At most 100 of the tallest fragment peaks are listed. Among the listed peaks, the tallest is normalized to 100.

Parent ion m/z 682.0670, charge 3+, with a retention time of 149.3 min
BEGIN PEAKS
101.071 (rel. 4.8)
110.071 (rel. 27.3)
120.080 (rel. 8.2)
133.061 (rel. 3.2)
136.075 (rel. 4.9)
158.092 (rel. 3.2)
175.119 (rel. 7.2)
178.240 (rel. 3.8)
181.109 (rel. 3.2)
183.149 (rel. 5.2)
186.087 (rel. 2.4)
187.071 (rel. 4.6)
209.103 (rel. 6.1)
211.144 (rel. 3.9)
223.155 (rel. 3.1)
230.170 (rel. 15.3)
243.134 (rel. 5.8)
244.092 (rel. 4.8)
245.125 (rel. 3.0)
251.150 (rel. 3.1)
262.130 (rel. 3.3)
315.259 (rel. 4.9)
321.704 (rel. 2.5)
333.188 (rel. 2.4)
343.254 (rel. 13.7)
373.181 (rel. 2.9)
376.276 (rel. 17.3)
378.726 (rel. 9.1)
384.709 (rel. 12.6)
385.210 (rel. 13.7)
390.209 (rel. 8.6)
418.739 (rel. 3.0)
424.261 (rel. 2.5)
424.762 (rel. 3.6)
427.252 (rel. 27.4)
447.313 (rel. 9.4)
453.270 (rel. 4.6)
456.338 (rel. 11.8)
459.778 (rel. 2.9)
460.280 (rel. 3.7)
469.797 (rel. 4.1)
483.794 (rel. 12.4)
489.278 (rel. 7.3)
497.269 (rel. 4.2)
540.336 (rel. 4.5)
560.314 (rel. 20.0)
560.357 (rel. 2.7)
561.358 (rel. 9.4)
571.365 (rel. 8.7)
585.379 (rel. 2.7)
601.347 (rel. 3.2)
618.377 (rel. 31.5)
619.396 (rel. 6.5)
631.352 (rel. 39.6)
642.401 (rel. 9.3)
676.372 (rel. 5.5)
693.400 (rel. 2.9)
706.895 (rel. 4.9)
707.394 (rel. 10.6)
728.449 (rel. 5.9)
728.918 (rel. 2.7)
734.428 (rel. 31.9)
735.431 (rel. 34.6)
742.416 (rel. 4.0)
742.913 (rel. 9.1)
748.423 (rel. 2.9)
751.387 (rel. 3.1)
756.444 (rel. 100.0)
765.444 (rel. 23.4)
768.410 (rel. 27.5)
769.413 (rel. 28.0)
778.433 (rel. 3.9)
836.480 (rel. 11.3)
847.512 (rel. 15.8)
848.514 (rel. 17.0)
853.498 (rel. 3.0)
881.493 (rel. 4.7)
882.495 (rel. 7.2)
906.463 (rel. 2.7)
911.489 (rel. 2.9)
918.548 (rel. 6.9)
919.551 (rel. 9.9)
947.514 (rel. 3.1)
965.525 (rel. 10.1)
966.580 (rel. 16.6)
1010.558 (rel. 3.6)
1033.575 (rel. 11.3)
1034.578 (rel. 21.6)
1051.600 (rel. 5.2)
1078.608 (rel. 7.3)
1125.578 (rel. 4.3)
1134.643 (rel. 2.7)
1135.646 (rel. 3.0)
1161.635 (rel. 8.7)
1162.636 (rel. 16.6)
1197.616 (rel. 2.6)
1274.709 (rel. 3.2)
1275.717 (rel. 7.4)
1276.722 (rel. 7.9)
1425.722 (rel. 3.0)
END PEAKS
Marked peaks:
376.276,y1
447.313,y2
561.358,y3
618.377,y4
765.444,y5
836.480,y6
965.525,y7
1078.608,y8
343.254,b1
571.365,b3
642.401,b4
756.444,b5
853.498,b6
966.580,b7
601.347,y4-NH3
748.423,y5-NH3
947.514,y7-H2O
315.259,a1
728.449,a5
427.252,internal LLEA
453.270,internal PLLE
120.080,Imm-F
230.170,tag ion
Ranking: {"(tmt)-IVEANPLLEAFGNAK(tmt)": "firm"}
Chemical formula: C88[13C]8H156N20[15N]2O26 | Calculated monoisotopic mass: 2043.1770 Da | Precursor error: +1.1 ppm | Matched intensity: 36% | Bond coverage: 13 of 14 | Species: Felis catus | Measured neutral mass: 2043.179 Da | Residues the ladder does not order: V2-E3
Probably mixed in: (tmt)-LLYDLADQLHAAVGASR/3 at m/z 681.38, with y1 175.119, y3 333.188, y4 390.209, b2 456.338, y5 489.278, y6 560.314, y7 631.352, b4 734.428, y8 768.410, b5 847.512, y9 881.493, b6 918.548, b7 1033.575, b8 1161.635

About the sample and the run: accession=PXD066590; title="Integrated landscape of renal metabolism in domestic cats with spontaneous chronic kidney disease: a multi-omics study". The biological material was derived from Felis catus. Enzymatic digestion was performed using trypsin. Run on Orbitrap Fusion Lumos.